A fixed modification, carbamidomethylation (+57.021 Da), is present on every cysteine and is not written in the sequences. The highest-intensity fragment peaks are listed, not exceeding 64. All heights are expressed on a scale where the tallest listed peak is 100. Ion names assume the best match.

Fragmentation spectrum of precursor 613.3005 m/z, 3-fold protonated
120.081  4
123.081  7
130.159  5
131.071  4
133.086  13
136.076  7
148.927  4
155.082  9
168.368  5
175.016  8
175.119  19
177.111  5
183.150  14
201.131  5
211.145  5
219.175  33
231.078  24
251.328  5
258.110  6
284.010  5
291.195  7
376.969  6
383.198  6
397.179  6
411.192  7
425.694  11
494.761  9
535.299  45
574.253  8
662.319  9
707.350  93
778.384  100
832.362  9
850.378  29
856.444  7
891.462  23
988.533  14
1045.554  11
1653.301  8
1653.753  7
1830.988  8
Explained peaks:
175.119,y1
535.299,y4
707.350,y6
778.384,y7
891.462,y8
988.533,y9
494.761,y9++
1045.554,y10
258.110,b2
662.319,b6
850.378,b8
411.192,b4-NH3
574.253,b5-NH3
832.362,b8-H2O
155.082,internal GP
183.150,internal PL-CO
211.145,internal PL
120.081,imm F
136.076,imm Y
Rank 1: QEGLYAMGPLAGDNFVR (prob. 99%)
Theoretical neutral mass: 1836.8829 Da; Mass error: -1.7 ppm; Explained intensity: 69%; Protein match: Oxidative stress-induced growth inhibitor 1 (OSGIN1, Q9UJX0)

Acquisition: This one is from Homo sapiens. The peptides result from digestion with trypsin. For these spectra the fragmentation method was HCD.